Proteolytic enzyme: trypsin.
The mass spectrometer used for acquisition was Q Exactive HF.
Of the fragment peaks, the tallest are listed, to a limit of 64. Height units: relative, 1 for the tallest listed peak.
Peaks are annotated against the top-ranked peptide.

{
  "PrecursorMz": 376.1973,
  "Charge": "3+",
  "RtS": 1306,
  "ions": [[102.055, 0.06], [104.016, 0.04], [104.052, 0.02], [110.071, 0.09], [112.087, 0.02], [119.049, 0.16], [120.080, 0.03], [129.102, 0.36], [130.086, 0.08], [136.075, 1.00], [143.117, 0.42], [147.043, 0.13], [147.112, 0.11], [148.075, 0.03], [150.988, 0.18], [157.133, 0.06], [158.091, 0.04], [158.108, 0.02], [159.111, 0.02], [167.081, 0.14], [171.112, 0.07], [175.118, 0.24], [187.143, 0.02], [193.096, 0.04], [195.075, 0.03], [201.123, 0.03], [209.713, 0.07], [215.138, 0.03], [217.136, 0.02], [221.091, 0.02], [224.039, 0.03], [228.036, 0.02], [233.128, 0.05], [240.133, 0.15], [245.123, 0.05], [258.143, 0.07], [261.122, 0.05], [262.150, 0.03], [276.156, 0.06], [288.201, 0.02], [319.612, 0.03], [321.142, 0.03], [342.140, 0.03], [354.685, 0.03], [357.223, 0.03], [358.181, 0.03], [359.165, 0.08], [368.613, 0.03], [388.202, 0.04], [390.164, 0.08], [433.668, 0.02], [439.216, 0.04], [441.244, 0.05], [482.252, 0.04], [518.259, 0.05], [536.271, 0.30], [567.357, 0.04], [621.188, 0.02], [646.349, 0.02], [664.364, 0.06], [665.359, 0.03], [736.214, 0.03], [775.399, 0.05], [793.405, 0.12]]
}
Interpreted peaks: y1 +K = 147.112; y2 +E = 276.156; y3 +Y = 439.216; y4 +P = 536.271; y5 +K = 664.364; y6 +E = 793.405; b2 +YG = 221.091; y1-H2O = 129.102; y1-NH3 = 130.086; y2-H2O = 258.143; y4-H2O = 518.259; y5-H2O = 646.349; y6-H2O = 775.399; y6-H2O²⁺ = 388.202; a2 = 193.096; int. PYE = 390.164; immonium E = 102.055; immonium Y = 136.075
Best hit: YGIEKPYEK
Confidence in the match: confident, 99%
Alternative assignments: none close
Molecular formula: C53H79N11O16 | Error: -0.5 ppm | Bond coverage: 7 of 8 | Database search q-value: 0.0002 | Order taken from the database: Y1-G2